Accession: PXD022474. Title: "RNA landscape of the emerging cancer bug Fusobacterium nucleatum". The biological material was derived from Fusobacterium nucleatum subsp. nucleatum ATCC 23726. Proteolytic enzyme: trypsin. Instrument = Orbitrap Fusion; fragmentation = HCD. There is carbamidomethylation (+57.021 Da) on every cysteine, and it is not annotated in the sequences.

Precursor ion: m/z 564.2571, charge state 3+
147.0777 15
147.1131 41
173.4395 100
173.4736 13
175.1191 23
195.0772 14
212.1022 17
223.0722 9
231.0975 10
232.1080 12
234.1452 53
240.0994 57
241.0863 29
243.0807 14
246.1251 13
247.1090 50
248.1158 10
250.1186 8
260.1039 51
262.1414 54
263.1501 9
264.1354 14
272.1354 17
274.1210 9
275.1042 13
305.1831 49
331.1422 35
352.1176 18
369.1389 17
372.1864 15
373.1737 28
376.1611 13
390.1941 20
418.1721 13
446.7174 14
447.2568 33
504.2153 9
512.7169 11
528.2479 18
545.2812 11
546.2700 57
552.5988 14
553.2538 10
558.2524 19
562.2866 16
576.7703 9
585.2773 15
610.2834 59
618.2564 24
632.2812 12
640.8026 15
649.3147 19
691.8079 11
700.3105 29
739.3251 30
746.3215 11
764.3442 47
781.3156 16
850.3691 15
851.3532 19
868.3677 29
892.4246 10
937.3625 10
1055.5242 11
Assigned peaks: 147.1131 (y1), 262.1414 (y2), 447.2568 (y4), 562.2866 (y5), 649.3147 (y6), 764.3442 (y7), 892.4246 (y8), 446.7174 (y8++), 528.2479 (y9++), 585.2773 (y10++), 700.3105 (y12++), 632.2812 (y6-NH3), 746.3215 (y7-H2O), 576.7703 (y10-NH3++), 640.8026 (y11-H2O++), 691.8079 (y12-NH3++), 274.1210 (b2-H2O), 275.1042 (b2-NH3), 504.2153 (b4-H2O), 618.2564 (b5-H2O), 781.3156 (b6-H2O), 512.7169 (b8-H2O++), 264.1354 (a2), 558.2524 (prec-H2O+++)
Candidate: QYTENYKDSN[Deamidated]GKDK (98%)
Modifications: deamidation on N10
Theoretical neutral mass: 1689.7482 Da
Error: +0.7 ppm
Explained intensity: 32%
From protein: Uncharacterized protein (HMPREF0397_1798, D5RF13)
Species: Fusobacterium nucleatum
Measured neutral mass: 1689.749 Da
Residues the ladder does not order: Q1-Y2, T3-E4, G11-K12